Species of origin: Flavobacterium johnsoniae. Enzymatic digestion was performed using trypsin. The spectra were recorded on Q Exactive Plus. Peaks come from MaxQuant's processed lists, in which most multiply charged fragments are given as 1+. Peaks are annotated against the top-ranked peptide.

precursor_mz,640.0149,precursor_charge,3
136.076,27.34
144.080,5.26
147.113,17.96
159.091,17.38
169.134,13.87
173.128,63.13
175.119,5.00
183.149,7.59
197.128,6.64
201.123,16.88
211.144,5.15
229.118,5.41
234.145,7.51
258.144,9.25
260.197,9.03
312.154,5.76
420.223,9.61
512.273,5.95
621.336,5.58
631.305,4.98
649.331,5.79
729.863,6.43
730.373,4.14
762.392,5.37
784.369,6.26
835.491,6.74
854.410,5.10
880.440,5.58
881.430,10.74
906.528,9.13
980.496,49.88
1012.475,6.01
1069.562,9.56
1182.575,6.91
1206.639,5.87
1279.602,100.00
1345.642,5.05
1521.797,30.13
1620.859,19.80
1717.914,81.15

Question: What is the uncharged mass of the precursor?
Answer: In daltons, 1917.023, from (m/z − 1.00728) × 3.

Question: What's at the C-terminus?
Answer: Lysine, K.

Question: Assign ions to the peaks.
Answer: [(147.113, "y1"), (260.197, "y2"), (835.491, "y7"), (906.528, "y8"), (1521.797, "y13"), (1620.859, "y14"), (1717.914, "y15"), (201.123, "b2"), (512.273, "b5"), (173.128, "a2"), (169.134, "int(VP-CO)"), (197.128, "int(VP)"), (229.118, "int(DL)"), (312.154, "int(PVD)"), (649.331, "int(PVDLSH)"), (136.076, "Y immonium")]

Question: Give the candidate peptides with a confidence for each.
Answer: TVPVDLSHYAEGIYIIK [99%]

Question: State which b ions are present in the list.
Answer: b2 and b5.

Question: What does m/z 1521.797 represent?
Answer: mz=1521.797; ion=y13; description=the last 13 residues (DLSHYAEGIYIIK), charge 1+